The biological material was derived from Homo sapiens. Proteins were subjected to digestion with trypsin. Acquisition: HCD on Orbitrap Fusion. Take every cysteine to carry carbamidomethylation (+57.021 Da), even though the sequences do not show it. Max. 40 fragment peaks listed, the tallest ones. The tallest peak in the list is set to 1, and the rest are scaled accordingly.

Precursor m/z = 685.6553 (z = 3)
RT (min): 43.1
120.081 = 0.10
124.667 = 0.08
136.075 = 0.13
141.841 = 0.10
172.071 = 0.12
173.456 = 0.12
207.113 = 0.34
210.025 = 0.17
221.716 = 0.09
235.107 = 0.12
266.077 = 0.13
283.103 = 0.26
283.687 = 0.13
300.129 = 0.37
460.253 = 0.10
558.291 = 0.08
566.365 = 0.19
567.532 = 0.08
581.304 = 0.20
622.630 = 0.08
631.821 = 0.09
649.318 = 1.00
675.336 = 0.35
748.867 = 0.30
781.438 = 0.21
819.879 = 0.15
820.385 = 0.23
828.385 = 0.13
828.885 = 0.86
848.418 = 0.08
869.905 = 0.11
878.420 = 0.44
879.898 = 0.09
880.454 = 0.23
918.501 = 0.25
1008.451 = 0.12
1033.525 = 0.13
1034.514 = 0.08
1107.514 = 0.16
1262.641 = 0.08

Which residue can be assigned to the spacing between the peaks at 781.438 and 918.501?
For a gap of 137.063, the match is histidine (H), with residue mass 137.059.

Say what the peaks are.
649.318 → y5
781.438 → y6 +K[Label:2H(4)]
918.501 → y7 +H
1033.525 → y8 +D
581.304 → y9++ +Q
1262.641 → y10 +T
631.821 → y10++
675.336 → y11++ +S
748.867 → y12++ +F
828.885 → y13++ +C
878.420 → y14++ +V
172.071 → b2 +NG
300.129 → b3 +Q
819.879 → y13-H2O++
820.385 → y13-NH3++
869.905 → y14-NH3++
283.103 → b3-NH3
207.113 → internal FS-CO
235.107 → internal FS
120.081 → imm. F

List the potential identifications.
NGQVCFSTQDHK[Label:2H(4)]PCNPR[Label:13C(6)] - confident, 99%

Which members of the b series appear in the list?
b2 and b3.

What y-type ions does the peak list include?
y5, y6, y7, y8, y9, y10, y11, y12, y13 and y14.

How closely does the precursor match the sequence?
Theoretical m/z 685.6558; mass error -0.7 ppm.

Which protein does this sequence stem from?
Protein phosphatase 1B (PPM1B, O75688), residues 159 to 175.